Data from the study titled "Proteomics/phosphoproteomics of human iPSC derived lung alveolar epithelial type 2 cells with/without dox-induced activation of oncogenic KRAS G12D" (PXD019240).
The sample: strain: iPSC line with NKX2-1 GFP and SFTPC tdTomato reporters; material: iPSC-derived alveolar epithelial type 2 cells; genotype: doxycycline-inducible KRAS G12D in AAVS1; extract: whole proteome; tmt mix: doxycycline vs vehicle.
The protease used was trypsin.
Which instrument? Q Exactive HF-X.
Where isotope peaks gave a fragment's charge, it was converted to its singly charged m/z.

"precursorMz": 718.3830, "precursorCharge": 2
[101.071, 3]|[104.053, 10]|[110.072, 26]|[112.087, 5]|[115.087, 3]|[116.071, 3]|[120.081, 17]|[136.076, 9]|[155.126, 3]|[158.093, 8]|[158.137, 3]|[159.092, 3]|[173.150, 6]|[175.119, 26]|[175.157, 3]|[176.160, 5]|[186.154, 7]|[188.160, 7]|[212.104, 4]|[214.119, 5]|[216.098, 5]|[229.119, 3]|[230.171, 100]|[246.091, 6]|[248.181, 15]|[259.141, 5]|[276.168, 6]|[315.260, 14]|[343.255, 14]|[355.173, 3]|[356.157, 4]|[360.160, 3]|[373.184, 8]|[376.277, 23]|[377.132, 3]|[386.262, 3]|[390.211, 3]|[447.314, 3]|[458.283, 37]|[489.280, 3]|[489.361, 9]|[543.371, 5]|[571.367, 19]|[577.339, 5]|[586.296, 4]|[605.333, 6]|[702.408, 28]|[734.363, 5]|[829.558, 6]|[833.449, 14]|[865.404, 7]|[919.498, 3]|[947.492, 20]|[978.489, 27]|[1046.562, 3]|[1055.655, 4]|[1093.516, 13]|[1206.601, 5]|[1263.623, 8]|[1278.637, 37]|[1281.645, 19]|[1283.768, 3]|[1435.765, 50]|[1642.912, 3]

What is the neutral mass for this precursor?
Evaluating 2 × (m/z − 1.00728) gives 1434.751 Da.

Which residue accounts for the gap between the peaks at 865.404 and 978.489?
Gap: 113.085 | Match: leucine or isoleucine (L/I) | Residue mass: 113.084

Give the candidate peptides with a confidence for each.
[TMT6plex]-LDLMMNVNTR (prob. 0.99)

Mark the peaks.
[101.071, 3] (none)|[104.053, 10] (imm. M)|[110.072, 26] (none)|[112.087, 5] (imm. R-NH3)|[115.087, 3] (none)|[116.071, 3] (none)|[120.081, 17] (none)|[136.076, 9] (none)|[155.126, 3] (none)|[158.093, 8] (y1-NH3)|[158.137, 3] (none)|[159.092, 3] (none)|[173.150, 6] (none)|[175.119, 26] (y1)|[175.157, 3] (none)|[176.160, 5] (none)|[186.154, 7] (none)|[188.160, 7] (none)|[212.104, 4] (none)|[214.119, 5] (none)|[216.098, 5] (none)|[229.119, 3] (none)|[230.171, 100] (intact tag)|[246.091, 6] (none)|[248.181, 15] (none)|[259.141, 5] (y2-NH3)|[276.168, 6] (y2)|[315.260, 14] (a1)|[343.255, 14] (b1)|[355.173, 3] (none)|[356.157, 4] (none)|[360.160, 3] (internal DLM)|[373.184, 8] (y3-NH3)|[376.277, 23] (none)|[377.132, 3] (internal MMN)|[386.262, 3] (none)|[390.211, 3] (y3)|[447.314, 3] (none)|[458.283, 37] (b2)|[489.280, 3] (y4)|[489.361, 9] (none)|[543.371, 5] (a3)|[571.367, 19] (b3)|[577.339, 5] (none)|[586.296, 4] (y5-NH3)|[605.333, 6] (none)|[702.408, 28] (b4)|[734.363, 5] (y6)|[829.558, 6] (none)|[833.449, 14] (b5)|[865.404, 7] (y7)|[919.498, 3] (a6)|[947.492, 20] (b6)|[978.489, 27] (y8)|[1046.562, 3] (b7)|[1055.655, 4] (none)|[1093.516, 13] (y9)|[1206.601, 5] (none)|[1263.623, 8] (none)|[1278.637, 37] (none)|[1281.645, 19] (none)|[1283.768, 3] (none)|[1435.765, 50] (precursor)|[1642.912, 3] (none)

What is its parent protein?
Hydroxysteroid dehydrogenase-like protein 2 (HSDL2, Q6YN16), residues 118 to 127.

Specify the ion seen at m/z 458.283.
m/z 458.283 is assigned as b2, that is, the first 2 residues (LD), charge 1+.